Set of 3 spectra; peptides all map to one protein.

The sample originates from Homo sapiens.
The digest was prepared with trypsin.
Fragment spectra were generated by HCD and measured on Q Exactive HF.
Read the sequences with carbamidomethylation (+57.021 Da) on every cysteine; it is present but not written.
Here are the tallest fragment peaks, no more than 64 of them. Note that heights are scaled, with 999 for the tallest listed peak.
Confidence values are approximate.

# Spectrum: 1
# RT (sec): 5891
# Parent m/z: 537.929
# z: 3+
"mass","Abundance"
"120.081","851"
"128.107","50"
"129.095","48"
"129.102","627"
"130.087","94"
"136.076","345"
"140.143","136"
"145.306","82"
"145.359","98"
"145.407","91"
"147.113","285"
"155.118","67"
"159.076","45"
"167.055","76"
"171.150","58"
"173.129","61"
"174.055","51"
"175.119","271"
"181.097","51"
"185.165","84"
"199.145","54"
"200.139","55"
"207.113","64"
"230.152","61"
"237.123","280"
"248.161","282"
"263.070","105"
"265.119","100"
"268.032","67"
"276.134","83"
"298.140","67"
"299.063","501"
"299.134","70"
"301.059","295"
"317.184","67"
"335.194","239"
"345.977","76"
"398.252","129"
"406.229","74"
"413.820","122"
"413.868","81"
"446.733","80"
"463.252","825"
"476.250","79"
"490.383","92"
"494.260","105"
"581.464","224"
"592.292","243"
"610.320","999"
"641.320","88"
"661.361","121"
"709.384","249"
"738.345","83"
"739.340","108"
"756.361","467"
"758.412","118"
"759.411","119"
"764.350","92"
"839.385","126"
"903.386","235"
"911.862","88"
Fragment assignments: 610.320 = y6; 120.081 = immonium F; 463.252 = y5; 129.102 = y1-H2O; 756.361 = b6; 136.076 = immonium Y; 147.113 = y1; 248.161 = y2; 237.123 = int. TY-CO; 709.384 = y7; 335.194 = y3; 903.386 = b7; 839.385 = y8-NH3; 739.340 = b6-NH3; 494.260 = b4; 263.070 = int. DM[Oxidation]; 265.119 = int. TY; 130.087 = y1-NH3; 641.320 = b5; 738.345 = b6-H2O; 276.134 = int. FGA; 476.250 = b4-H2O; 406.229 = y4; 317.184 = y3-H2O; 230.152 = b2; 159.076 = int. AS
Interpretation: KTYTFDM[Oxidation]VFGASTK
Probability: 0.99

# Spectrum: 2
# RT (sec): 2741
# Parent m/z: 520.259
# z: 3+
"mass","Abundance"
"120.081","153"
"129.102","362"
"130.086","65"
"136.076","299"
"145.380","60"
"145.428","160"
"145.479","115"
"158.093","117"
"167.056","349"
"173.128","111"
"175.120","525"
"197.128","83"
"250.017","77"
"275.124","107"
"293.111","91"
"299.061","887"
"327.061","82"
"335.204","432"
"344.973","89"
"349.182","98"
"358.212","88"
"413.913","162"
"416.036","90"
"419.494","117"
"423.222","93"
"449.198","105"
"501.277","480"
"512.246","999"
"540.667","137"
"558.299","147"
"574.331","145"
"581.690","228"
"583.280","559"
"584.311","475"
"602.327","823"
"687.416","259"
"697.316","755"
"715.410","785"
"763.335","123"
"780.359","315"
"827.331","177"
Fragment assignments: 512.246 = y4; 602.327 = b6; 715.410 = b7; 697.316 = y6; 583.280 = y5; 175.120 = y1; 501.277 = b5; 584.311 = b6-H2O; 780.359 = y7-CH4SO; 136.076 = immonium Y; 687.416 = a7; 827.331 = y7-NH3; 574.331 = a6; 158.093 = y1-NH3; 349.182 = y3; 358.212 = b7²⁺
Interpretation: RTTAATLM[Oxidation]NAYSSR
Probability: 0.99

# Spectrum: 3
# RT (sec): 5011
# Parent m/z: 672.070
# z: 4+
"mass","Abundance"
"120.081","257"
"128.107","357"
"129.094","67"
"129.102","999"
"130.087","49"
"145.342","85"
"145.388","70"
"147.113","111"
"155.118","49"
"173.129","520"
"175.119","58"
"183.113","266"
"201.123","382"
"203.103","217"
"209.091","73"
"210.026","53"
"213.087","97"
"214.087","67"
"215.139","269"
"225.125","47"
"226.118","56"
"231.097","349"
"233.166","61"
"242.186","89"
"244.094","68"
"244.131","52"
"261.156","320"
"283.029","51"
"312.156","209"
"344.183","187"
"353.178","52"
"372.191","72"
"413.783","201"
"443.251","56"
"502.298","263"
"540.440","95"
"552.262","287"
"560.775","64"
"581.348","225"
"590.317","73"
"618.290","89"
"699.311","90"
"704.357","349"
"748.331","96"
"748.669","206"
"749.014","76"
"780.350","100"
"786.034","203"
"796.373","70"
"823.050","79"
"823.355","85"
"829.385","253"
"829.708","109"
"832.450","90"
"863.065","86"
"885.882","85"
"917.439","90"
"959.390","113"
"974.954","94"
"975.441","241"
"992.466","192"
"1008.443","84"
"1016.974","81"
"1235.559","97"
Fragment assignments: 129.102 = y1-H2O; 173.129 = a2; 201.123 = b2; 231.097 = int. TE; 704.357 = y6; 261.156 = y2; 552.262 = y9-NH3²⁺; 183.113 = b2-H2O; 502.298 = y4; 120.081 = immonium F; 203.103 = int. TE-CO; 312.156 = b3-H2O; 748.669 = y18³⁺ iso1; 786.034 = y19³⁺; 344.183 = int. TEL; 147.113 = y1; 213.087 = int. TE-H2O; 1235.559 = y10; 748.331 = y18³⁺; 974.954 = y16²⁺; 917.439 = y15²⁺; 699.311 = y17³⁺; 832.450 = y7; 618.290 = y10²⁺; 590.317 = b5; 372.191 = y3-NH3; 796.373 = y13²⁺; 244.094 = int. NE; 560.775 = y9²⁺; 443.251 = b4; 244.131 = y2-NH3; 130.087 = y1-NH3
Interpretation: VTELFM[Oxidation]DNKNELDQCKSDLQNK
Probability: 0.99

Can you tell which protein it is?
Kinesin-like protein KIF11 (KIF11, P52732).

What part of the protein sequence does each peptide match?
KTYTFDMVFGASTK (64-77), RTTAATLMNAYSSR (221-234), VTELFMDNKNELDQCKSDLQNK (436-457).

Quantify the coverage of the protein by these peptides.
Residues covered: 50; residues in the protein: 1056; coverage: 5%.